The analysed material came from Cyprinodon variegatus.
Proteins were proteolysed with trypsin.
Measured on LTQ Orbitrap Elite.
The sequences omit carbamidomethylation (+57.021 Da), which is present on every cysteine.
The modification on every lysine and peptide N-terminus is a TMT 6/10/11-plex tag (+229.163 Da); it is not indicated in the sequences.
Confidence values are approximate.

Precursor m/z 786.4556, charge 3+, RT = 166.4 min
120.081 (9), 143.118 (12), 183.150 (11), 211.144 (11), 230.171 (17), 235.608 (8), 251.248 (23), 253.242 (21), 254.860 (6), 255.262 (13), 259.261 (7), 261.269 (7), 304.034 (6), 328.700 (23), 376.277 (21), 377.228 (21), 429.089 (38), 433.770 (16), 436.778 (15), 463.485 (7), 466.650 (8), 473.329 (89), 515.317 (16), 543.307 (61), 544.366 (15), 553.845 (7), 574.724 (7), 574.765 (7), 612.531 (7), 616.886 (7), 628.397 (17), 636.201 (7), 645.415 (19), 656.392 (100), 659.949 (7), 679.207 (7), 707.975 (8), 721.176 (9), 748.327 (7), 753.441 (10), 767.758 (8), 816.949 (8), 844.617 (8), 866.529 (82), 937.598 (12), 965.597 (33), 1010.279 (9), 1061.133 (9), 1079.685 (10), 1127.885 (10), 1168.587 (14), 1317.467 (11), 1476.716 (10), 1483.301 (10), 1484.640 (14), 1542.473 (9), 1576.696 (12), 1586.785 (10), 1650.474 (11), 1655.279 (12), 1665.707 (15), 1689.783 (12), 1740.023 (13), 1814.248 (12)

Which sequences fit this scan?
ANQLPLVIEFTEQTAPK - secure

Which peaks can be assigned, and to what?
120.081 is immonium F, 183.150 is internal-LP-CO, 211.144 is internal-LP, 230.171 is cleaved tag, 376.277 is y1+, 473.329 is y2+, 515.317 is a3+, 543.307 is b3+, 544.366 is y3+, 628.397 is a4+, 645.415 is y4+, 656.392 is b4+, 753.441 is b5+, 866.529 is b6+, 937.598 is a7+, 965.597 is b7+